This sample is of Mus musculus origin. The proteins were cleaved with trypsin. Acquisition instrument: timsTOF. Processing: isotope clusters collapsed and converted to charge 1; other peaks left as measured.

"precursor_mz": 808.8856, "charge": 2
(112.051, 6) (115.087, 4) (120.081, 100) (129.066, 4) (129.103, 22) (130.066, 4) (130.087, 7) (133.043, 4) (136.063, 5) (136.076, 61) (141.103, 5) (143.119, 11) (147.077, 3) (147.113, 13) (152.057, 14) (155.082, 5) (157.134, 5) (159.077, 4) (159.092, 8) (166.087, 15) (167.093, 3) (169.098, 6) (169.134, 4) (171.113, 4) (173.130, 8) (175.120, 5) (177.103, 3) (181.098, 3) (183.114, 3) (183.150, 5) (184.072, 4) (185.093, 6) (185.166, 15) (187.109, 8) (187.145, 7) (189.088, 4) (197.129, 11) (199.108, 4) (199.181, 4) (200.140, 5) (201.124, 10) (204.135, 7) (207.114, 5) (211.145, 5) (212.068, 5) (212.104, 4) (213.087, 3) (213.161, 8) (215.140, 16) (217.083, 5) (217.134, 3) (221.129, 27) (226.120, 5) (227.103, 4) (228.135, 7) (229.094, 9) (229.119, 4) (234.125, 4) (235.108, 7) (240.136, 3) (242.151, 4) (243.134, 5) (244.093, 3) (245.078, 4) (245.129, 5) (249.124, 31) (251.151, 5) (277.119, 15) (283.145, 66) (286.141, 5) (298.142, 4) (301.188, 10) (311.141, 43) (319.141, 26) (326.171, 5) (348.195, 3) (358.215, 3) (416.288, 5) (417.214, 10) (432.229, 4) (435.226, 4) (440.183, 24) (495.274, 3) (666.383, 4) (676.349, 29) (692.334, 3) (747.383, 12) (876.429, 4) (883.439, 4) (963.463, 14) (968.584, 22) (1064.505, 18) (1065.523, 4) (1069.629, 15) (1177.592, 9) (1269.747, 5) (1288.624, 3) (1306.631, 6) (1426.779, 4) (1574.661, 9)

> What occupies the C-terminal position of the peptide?
Tyrosine (Y).

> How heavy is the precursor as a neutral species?
1615.757 Da, obtained as 2 × (m/z − 1.00728).

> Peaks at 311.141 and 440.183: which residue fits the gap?
Measured gap 129.042 versus residue mass 129.043: a match to glutamate (E).

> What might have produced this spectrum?
YFEITSEAPFLHY (0.99)

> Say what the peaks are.
y(2)+ (319.141); y(3)+ (432.229); y(5)+ (676.349); y(6)+ (747.383); y(7)+ (876.429); y(8)+ (963.463); y(9)+ (1064.505); y(10)+ (1177.592); y(11)+ (1306.631); b(2)+ (311.141); b(3)+ (440.183); y(11)-H2O+ (1288.624); a(2)+ (283.145); int AP-CO (141.103); int AP (169.098); int IT-CO (187.145); int TS (189.088); int IT-H2O (197.129); int IT (215.140); int SE (217.083); int PF-CO (217.134); int EI (243.134); int PF (245.129); int FE-CO (249.124); int LH (251.151); int FE (277.119); int EAP (298.142); int PFL (358.215); int PFLH (495.274); F immonium (120.081); Y immonium (136.076)

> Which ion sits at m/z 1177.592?
m/z 1177.592 is identified as y(10)+, representing the last 10 residues (ITSEAPFLHY), charge 1+.